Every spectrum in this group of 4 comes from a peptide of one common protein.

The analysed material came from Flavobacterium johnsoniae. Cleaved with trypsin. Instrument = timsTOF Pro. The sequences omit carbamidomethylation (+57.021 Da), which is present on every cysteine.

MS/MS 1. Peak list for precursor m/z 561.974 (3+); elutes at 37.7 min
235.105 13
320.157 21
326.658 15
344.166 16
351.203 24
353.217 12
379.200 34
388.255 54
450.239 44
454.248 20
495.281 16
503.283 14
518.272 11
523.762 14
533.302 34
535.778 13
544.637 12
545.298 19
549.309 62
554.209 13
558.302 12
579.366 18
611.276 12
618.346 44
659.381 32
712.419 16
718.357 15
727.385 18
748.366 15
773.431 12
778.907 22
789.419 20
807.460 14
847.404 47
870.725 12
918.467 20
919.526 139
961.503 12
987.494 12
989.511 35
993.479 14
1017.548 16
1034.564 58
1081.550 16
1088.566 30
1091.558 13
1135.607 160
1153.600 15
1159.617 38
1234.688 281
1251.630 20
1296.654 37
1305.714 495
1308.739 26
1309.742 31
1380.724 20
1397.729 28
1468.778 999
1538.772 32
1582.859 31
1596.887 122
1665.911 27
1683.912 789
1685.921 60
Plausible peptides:
- SKYAVTDLFRDVAAK | 99%
Marked peaks: 1468.778 [y13], 1683.912 [parent], 1305.714 [y12], 1234.688 [y11], 1135.607 [y10], 919.526 [y8], 1596.887 [y14], 549.309 [b5], 1034.564 [y9], 388.255 [y4], 450.239 [b4], 1296.654 [b11], 379.200 [b3], 659.381 [y6], 351.203 [a3], 789.419 [y7-NH3], 1017.548 [y9-NH3], 748.366 [b7-NH3], 503.283 [y5], 518.272 [int FRDV]

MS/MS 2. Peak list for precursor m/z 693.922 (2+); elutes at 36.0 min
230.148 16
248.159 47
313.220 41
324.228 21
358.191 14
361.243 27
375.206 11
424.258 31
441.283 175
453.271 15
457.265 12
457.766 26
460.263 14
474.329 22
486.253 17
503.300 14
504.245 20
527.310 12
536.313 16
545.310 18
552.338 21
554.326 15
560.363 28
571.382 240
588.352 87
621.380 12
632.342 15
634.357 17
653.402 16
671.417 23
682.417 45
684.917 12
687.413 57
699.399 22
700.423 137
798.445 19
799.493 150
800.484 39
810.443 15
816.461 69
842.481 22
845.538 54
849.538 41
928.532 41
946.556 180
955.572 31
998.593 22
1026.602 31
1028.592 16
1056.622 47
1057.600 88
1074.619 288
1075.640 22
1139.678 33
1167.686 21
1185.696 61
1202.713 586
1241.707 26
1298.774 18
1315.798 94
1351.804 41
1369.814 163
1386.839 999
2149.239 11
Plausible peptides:
- ALKQFVEPLITK | 99%
Marked peaks: 1386.839 [parent], 1202.713 [y10], 1074.619 [y9], 571.382 [y5], 946.556 [y8], 441.283 [b4], 799.493 [y7], 700.423 [y6], 1315.798 [y11], 1057.600 [y9-NH3], 588.352 [b5], 816.461 [b7], 1185.696 [y10-NH3], 687.413 [b6], 1056.622 [y9-H2O], 248.159 [y2], 682.417 [y6-H2O], 313.220 [b3], 1139.678 [b10], 1026.602 [b9], 424.258 [b4-NH3], 361.243 [y3], 474.329 [y4], 324.228 [int PLI], 504.245 [int QFVE], 798.445 [b7-H2O], 1298.774 [y11-NH3], 230.148 [y2-H2O], 453.271 [int EPLI], 503.300 [int KQFV], 684.917 [parent-H2O++], 457.265 [b8++]

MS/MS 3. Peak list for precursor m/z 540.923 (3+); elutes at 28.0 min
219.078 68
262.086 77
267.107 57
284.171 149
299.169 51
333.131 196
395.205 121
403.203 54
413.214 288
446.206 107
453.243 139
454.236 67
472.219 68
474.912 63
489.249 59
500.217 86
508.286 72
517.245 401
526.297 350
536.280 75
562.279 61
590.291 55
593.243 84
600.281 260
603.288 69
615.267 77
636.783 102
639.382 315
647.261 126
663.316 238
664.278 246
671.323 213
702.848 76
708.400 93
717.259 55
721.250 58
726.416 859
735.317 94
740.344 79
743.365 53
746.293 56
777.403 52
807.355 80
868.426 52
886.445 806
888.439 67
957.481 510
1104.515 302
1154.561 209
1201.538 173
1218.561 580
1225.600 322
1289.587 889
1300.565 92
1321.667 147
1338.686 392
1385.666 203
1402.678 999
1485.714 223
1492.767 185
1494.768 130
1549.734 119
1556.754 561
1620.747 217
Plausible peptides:
- AM[Oxidation]LANM[Oxidation]ACSLIEHK | 99%
Marked peaks: 1402.678 [y12], 1289.587 [y11], 726.416 [y6], 886.445 [y7], 1218.561 [y10], 957.481 [y8], 517.245 [b5], 1338.686 [y12-CH4SO], 526.297 [y4], 1225.600 [y11-CH4SO], 639.382 [y5], 1104.515 [y9], 413.214 [y3], 600.281 [b6-CH4SO], 664.278 [b6], 1485.714 [y13-CH4SO], 1620.747 [parent], 1154.561 [y10-CH4SO], 1385.666 [y12-NH3], 1201.538 [y10-NH3], 284.171 [y2], 453.243 [b5-CH4SO], 395.205 [y3-H2O], 446.206 [int M[Oxidation]LAN], 636.783 [y11-NH3++], 735.317 [b7], 708.400 [y6-H2O], 500.217 [b5-NH3], 262.086 [int NM[Oxidation]], 508.286 [y4-H2O], 219.078 [b2], 489.249 [a5], 267.107 [int EH], 403.203 [b4], 868.426 [y7-H2O], 299.169 [int LAN]

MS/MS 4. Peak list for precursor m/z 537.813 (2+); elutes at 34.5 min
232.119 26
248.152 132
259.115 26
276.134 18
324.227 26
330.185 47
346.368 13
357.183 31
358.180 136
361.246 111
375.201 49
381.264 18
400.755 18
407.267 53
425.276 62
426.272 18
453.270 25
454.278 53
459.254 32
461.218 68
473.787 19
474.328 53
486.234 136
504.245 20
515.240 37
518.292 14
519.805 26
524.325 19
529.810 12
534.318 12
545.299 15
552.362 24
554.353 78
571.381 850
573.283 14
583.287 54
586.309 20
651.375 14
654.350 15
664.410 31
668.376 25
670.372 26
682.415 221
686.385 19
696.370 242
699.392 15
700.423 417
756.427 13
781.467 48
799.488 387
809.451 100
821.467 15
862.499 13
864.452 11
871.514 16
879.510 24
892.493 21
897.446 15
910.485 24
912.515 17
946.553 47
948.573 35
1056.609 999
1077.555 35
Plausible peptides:
- QFVEPLITK | 99%
Marked peaks: 571.381 [y5], 700.423 [y6], 799.488 [y7], 696.370 [b6-H2O], 682.415 [y6-H2O], 358.180 [b3-NH3], 486.234 [b4-H2O], 361.246 [y3], 809.451 [b7-H2O], 554.353 [y5-NH3], 425.276 [int PLIT], 583.287 [b5-H2O], 474.328 [y4], 375.201 [b3], 946.553 [y8], 324.227 [int PLI], 453.270 [int EPLI], 504.245 [b4], 473.787 [y8++], 276.134 [b2]

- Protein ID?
  Large ribosomal subunit protein bL17 (rplQ, A5FN14).

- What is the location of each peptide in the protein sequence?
  AMLANMACSLIEHK (19-32), ALKQFVEPLITK (43-54), QFVEPLITK (46-54), SKYAVTDLFRDVAAK (72-86).

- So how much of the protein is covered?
  In residues: 41 of 163, or 25%.